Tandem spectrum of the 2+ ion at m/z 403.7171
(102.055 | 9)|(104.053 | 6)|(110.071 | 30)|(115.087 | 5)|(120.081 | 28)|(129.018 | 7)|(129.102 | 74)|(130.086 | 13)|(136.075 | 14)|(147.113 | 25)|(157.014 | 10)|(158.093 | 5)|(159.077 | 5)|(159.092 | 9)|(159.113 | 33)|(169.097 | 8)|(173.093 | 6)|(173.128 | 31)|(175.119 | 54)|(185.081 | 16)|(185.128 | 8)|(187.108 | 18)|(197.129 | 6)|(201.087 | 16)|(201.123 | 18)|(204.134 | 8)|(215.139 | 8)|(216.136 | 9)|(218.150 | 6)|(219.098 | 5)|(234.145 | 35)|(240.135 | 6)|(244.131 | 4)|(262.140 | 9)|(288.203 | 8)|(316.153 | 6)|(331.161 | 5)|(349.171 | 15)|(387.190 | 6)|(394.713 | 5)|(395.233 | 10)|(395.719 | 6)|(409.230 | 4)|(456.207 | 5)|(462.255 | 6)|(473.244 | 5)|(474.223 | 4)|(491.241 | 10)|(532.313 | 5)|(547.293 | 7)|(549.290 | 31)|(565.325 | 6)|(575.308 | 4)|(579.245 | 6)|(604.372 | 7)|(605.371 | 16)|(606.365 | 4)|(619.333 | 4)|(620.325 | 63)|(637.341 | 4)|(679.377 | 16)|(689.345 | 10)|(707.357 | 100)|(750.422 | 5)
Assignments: y1 = 147.113, y2 = 234.145, y3 = 349.171, y4 = 462.255, y5 = 549.290, y6 = 620.325, y7 = 707.357, b2 = 187.108, y1-H2O = 129.102, y1-NH3 = 130.086, y2-H2O = 216.136, y3-H2O = 331.161, y7-H2O = 689.345, b2-H2O = 169.097, b3-H2O = 240.135, a2 = 159.113, prec-H2O^2+ = 394.713, int(SA) = 159.077, int(SI-CO) = 173.128, int(SI) = 201.123, int(SID) = 316.153, int(ASID) = 387.190
Hits: {"VSASIDSK": "99%"}
Modifications: none; Intensity explained: 56%; Backbone bonds with an ion: 7 of 7; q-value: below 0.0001; Protein: TPR domain protein (Celly_0800, F0RCF5); Residues whose order the peaks leave open: none

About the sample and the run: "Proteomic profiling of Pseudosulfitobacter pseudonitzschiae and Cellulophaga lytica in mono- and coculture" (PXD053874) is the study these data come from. Species listed for the study: Cellulophaga lytica and Pseudosulfitobacter pseudonitzschiae. Cells harvested from RMAR agar plates, lysed in SDS/DTT buffer by sonication, digested using protein aggregation capture on microparticles; nano-LC (nLC1000) Orbitrap Exploris 480 data-dependent MS/MS, label-free quantification with MaxQuant. The sample: material: cells from agar colonies; medium: RMAR agar (1.2% agar). The sample was digested using trypsin. Which instrument and fragmentation? Orbitrap Exploris 480 and HCD.